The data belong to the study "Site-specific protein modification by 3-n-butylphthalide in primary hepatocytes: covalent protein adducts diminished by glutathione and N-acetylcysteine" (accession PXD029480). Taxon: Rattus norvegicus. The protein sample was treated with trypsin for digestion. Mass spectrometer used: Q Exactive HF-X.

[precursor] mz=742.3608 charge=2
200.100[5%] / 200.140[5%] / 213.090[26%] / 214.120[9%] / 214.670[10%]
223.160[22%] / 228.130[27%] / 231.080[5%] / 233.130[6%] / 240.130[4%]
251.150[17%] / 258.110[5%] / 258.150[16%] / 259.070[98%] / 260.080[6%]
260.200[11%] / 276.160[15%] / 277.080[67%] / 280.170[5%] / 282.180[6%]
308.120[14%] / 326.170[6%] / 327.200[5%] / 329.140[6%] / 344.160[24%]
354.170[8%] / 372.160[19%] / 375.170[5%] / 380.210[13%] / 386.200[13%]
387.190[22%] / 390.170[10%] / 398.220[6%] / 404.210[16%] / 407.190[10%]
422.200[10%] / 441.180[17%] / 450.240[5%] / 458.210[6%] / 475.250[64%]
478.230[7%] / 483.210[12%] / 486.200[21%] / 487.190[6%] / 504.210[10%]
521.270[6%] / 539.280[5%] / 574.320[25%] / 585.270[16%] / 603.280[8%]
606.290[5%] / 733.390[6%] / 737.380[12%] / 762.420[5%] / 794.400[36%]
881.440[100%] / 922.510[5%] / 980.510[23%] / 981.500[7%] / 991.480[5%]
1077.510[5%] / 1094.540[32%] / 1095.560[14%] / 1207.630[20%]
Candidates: {"EM[+15.9949]INVSGYVAQEK": "near certain, 99%"}
Modified residues: oxidation on M2; Formula: C63H102N16O23S; Theoretical neutral mass: 1482.7024 Da; Error: +3.1 ppm; Explained intensity: 68%; Backbone bonds with an ion: 10 of 12; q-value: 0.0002; Species: Rattus norvegicus; Cleavage: one end was not made by the enzyme; Residues the ladder does not order: E1-M2, E12-K13
Matched peaks:
200.100[5%] [?] / 200.140[5%] [?] / 213.090[26%] [?] / 214.120[9%] [internal NV] / 214.670[10%] [?]
223.160[22%] [?] / 228.130[27%] [?] / 231.080[5%] [?] / 233.130[6%] [?] / 240.130[4%] [?]
251.150[17%] [?] / 258.110[5%] [internal QE] / 258.150[16%] [y2-H2O+] / 259.070[98%] [b2-H2O+] / 260.080[6%] [?]
260.200[11%] [?] / 276.160[15%] [y2+] / 277.080[67%] [b2+] / 280.170[5%] [?] / 282.180[6%] [?]
308.120[14%] [?] / 326.170[6%] [b3-CH4SO+] / 327.200[5%] [internal INV] / 329.140[6%] [?] / 344.160[24%] [?]
354.170[8%] [?] / 372.160[19%] [b3-H2O+] / 375.170[5%] [internal M[+15.9949]IN] / 380.210[13%] [?] / 386.200[13%] [y3-H2O+]
387.190[22%] [y3-NH3+] / 390.170[10%] [b3+] / 398.220[6%] [?] / 404.210[16%] [y3+] / 407.190[10%] [internal VSGY]
422.200[10%] [?] / 441.180[17%] [?] / 450.240[5%] [?] / 458.210[6%] [?] / 475.250[64%] [y4+]
478.230[7%] [?] / 483.210[12%] [?] / 486.200[21%] [b4-H2O+] / 487.190[6%] [b4-NH3+] / 504.210[10%] [b4+]
521.270[6%] [?] / 539.280[5%] [b5-CH4SO+] / 574.320[25%] [y5+] / 585.270[16%] [b5-H2O+] / 603.280[8%] [b5+]
606.290[5%] [?] / 733.390[6%] [?] / 737.380[12%] [y6+] / 762.420[5%] [?] / 794.400[36%] [y7+]
881.440[100%] [y8+] / 922.510[5%] [?] / 980.510[23%] [y9+] / 981.500[7%] [?] / 991.480[5%] [?]
1077.510[5%] [y10-NH3+] / 1094.540[32%] [y10+] / 1095.560[14%] [?] / 1207.630[20%] [y11+]